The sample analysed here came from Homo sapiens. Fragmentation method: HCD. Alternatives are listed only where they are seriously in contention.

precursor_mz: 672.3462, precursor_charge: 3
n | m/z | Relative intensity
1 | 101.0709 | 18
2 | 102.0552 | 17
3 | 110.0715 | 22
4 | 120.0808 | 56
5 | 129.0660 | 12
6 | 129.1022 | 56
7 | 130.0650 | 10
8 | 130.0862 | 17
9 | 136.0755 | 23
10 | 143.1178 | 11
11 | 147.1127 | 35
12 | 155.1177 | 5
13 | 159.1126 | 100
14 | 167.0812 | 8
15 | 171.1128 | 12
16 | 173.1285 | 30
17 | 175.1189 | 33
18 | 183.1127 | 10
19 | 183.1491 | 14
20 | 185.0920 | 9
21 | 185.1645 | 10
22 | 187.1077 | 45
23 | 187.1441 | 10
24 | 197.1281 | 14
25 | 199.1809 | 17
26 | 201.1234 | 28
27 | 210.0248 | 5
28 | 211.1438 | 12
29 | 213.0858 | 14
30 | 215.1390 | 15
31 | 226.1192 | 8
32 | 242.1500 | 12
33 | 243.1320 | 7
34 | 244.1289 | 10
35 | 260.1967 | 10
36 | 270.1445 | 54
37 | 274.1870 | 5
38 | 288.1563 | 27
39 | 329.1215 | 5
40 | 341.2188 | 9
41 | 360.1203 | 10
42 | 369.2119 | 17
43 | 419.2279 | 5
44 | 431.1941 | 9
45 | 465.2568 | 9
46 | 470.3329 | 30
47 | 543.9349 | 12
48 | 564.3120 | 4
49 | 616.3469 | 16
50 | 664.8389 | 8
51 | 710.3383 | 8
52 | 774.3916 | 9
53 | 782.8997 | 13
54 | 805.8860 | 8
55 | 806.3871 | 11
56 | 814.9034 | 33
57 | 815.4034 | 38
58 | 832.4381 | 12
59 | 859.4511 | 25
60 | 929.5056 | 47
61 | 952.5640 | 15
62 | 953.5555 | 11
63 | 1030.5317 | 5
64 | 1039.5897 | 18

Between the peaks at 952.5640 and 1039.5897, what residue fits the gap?
The gap equals 87.0257 and corresponds to serine (S), which has a residue mass of 87.0320.

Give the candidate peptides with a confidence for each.
SVTVPDM(ox)TESPTFHPLLK (prob. 99%)

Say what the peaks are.
147.1127 y1
260.1967 y2
187.1441 y3++
470.3329 y4
952.5640 y8
1039.5897 y9
814.9034 y14++
187.1077 b2
288.1563 b3
129.1022 y1-H2O
130.0862 y1-NH3
782.8997 y14-CH4SO++
806.3871 y14-NH3++
270.1445 b3-H2O
369.2119 b4-H2O
159.1126 a2
167.0812 internal SP-H2O
173.1285 internal VT-CO
183.1127 internal VT-H2O
183.1491 internal PL-CO
185.0920 internal SP
197.1281 internal VP
201.1234 internal VT
211.1438 internal PL
213.0858 internal PD
360.1203 internal PDM(ox)
102.0552 immonium E
110.0715 immonium H
120.0808 immonium F
815.4034 y14++ 13C

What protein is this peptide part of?
Ectopic P granules protein 5 homolog (EPG5, Q9HCE0), residues 994 to 1011.